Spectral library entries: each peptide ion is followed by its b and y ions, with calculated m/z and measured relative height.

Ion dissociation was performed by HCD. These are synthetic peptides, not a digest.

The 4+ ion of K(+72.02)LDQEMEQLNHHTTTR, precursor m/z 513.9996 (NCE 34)
175.119/640 (y1+)
276.167/114 (y2+)
308.164/156 (y5++)
314.207/391 (b2+)
376.694/321 (y6++)
377.214/214 (y3+)
429.234/364 (b3+)
433.715/326 (y7++)
473.713/51 (b7++)
478.262/584 (y4+)
490.257/450 (y8++)
499.569/53 (y12+++)
554.286/187 (y9++)
557.293/446 (b4+)
593.277/48 (b14+++)
615.321/1000 (y5+)
618.808/743 (y10++)
684.328/265 (y11++)
686.336/841 (b5+)
748.849/102 (y12++)
752.380/366 (y6+)
817.376/61 (b6+)
866.423/319 (y7+)
979.507/154 (y8+)

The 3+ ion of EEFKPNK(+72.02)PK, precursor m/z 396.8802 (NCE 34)
147.113/401 (y1+)
244.166/532 (y2+)
259.092/24 (b2+)
328.192/100 (y5++)
392.240/113 (y6++)
444.282/213 (y3+)
558.325/159 (y4+)
655.377/1000 (y5+)
783.472/28 (y6+)

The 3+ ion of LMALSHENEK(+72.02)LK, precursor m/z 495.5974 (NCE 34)
147.113/535 (y1+)
245.132/299 (b2+)
260.197/301 (y2+)
316.169/117 (b3+)
460.313/239 (y3+)
485.254/932 (y7++)
528.770/1000 (y8++)
585.312/322 (y9++)
589.356/69 (y4+)
620.830/854 (y10++)
686.350/386 (y11++)
703.398/399 (y5+)
832.441/762 (y6+)
969.500/347 (y7+)
1056.532/669 (y8+)
1169.616/77 (y9+)

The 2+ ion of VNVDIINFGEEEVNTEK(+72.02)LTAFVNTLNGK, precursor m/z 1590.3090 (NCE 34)
214.119/854 (b2+)
318.177/636 (y3+)
428.214/1000 (b4+)
431.261/387 (y4+)
532.309/356 (y5+)
646.352/625 (y6+)
745.420/494 (y7+)
892.489/502 (y8+)

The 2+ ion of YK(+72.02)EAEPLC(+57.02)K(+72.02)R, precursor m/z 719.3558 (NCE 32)
175.119/786 (y1+)
347.158/282 (b5++)
364.187/1000 (b2+)
375.235/102 (y2+)
493.229/605 (b3+)
564.266/247 (b4+)
693.309/136 (b5+)
745.403/12 (y5+)
790.362/9 (b6+)
1074.525/4 (y8+)

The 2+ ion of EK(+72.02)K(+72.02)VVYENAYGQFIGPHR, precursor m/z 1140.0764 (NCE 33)
175.119/384 (y1+)
330.166/387 (b2+)
409.231/136 (y3+)
466.252/514 (y4+)
530.282/690 (b3+)
579.336/148 (y5+)
629.350/203 (b4+)
726.405/194 (y6+)
728.419/71 (b5+)
854.463/64 (y7+)
891.482/45 (b6+)
911.485/370 (y8+)
1074.548/326 (y9+)
1075.555/229 (y17++)
1145.585/311 (y10+)
1259.628/448 (y11+)
1388.671/464 (y12+)
1551.734/1000 (y13+)
1553.748/214 (b12+)
1650.802/628 (y14+)
1749.871/263 (y15+)
1949.987/52 (y16+)

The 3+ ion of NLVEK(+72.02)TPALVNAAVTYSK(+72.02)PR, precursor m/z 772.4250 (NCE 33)
175.119/158 (y1+)
228.134/276 (b2+)
272.172/223 (y2+)
327.203/228 (b3+)
427.735/30 (b7++)
456.245/95 (b4+)
463.253/57 (b8++)
472.288/143 (y3+)
519.795/78 (b9++)
559.320/312 (y4+)
569.329/56 (b10++)
656.361/129 (b5+)
661.869/93 (b12++)
722.383/453 (y5+)
757.409/142 (b6+)
823.431/1000 (y6+)
922.494/542 (b17++)
922.499/542 (y7+)
925.499/150 (b8+)
993.536/369 (y8+)
1022.552/49 (b18++)
1038.583/198 (b9+)
1064.573/159 (y9+)
1137.651/58 (b10+)
1178.616/238 (y10+)
1277.685/64 (y11+)
1390.769/22 (y12+)
1558.859/46 (y14+)

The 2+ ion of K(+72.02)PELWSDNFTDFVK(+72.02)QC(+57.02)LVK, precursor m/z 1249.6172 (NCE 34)
147.113/104 (y1+)
246.181/87 (y2+)
298.176/430 (b2+)
359.265/64 (y3+)
427.219/1000 (b3+)
540.303/406 (b4+)
595.280/41 (b9++)
726.382/128 (b5+)
813.414/41 (b6+)
928.441/37 (b7+)
1042.484/41 (b8+)
1405.627/51 (b11+)
1651.764/63 (b13+)

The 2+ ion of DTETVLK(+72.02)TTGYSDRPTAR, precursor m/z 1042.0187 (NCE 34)
175.119/535 (y1+)
217.082/202 (b2+)
246.156/101 (y2+)
346.124/144 (b3+)
444.257/703 (y4+)
447.172/410 (b4+)
546.241/222 (b5+)
600.358/1000 (y5+)
641.314/130 (b11++)
659.325/105 (b6+)
769.402/154 (y13++)
869.460/181 (y15++)
984.505/774 (y17++)
1224.597/189 (y11+)

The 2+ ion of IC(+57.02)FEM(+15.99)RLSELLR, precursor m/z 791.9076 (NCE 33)
175.119/1000 (y1+)
288.203/90 (y2+)
401.287/736 (y3+)
617.362/461 (y5+)
730.446/629 (y6+)

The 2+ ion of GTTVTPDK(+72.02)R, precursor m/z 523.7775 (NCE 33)
159.076/62 (b2+)
175.119/163 (y1+)
260.124/60 (b3+)
294.161/87 (y4++)
344.685/91 (y5++)
359.193/36 (b4+)
375.235/634 (y2+)
394.219/18 (y6++)
460.240/32 (b5+)
490.262/54 (y3+)
587.315/816 (y4+)
688.362/1000 (y5+)
787.431/279 (y6+)
888.479/135 (y7+)

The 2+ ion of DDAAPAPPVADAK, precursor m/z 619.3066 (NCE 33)
147.113/42 (y1+)
218.150/95 (y2+)
231.061/475 (b2+)
300.671/8 (y6++)
302.098/815 (b3+)
333.177/13 (y3+)
349.198/344 (y7++)
373.135/97 (b4+)
384.716/4 (y8++)
404.214/38 (y4+)
433.243/71 (y9++)
468.761/5 (y10++)
470.188/17 (b5+)
503.282/10 (y5+)
504.280/168 (y11++)
600.335/128 (y6+)
697.388/1000 (y7+)
768.425/106 (y8+)
865.478/706 (y9+)
936.515/34 (y10+)